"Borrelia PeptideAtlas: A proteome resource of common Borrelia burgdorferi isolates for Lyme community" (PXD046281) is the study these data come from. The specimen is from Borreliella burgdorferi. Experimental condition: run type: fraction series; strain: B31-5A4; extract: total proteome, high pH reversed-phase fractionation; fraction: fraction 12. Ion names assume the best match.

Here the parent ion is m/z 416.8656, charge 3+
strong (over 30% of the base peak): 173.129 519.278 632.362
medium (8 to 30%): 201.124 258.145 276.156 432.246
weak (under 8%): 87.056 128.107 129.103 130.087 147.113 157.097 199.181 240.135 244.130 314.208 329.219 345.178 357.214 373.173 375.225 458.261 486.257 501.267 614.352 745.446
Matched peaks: no ion series assigned
ID: none found